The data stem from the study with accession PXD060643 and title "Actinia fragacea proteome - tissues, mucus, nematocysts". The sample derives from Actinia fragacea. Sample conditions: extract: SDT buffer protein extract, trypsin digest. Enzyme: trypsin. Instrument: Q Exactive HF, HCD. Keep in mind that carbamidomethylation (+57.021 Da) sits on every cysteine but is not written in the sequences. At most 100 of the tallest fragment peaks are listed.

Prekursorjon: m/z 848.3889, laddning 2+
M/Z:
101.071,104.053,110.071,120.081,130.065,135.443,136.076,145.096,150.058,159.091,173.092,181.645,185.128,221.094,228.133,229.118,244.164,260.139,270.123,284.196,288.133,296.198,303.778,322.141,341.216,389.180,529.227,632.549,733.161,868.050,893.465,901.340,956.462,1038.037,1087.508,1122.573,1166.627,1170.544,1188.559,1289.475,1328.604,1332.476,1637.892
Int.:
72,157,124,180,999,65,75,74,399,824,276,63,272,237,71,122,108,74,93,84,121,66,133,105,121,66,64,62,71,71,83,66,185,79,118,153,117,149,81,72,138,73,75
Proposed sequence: IAVGIDNESGMTWTAM
Estimated confidence: almost certain
Calculated mass: 1694.7644 Da; Bond coverage: 9 of 15; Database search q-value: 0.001; From protein: Cytolysin tenebrosin-B (P30834); Position in protein: 68-83; Peptide ends: one end was not made by the enzyme; Order not fixed by the main ion series: I1-A2, I5-G10
Peak labels: 150.06 = y1 | 221.09 = y2 | 322.14 = y3 | 185.13 = b2 | 284.20 = b3 | 341.22 = b4 | 956.46 = b10 | 1087.51 = b11 | 1188.56 = b12 | 1170.54 = b12-H2O | 145.10 = int(TA-CO) | 173.09 = int(TA) | 228.13 = int(AVG) | 229.12 = int(ID) | 260.14 = int(TW-CO) | 270.12 = int(TW-H2O) | 288.13 = int(TW) | 389.18 = int(TWT) | 104.05 = imm(M) | 159.09 = imm(W)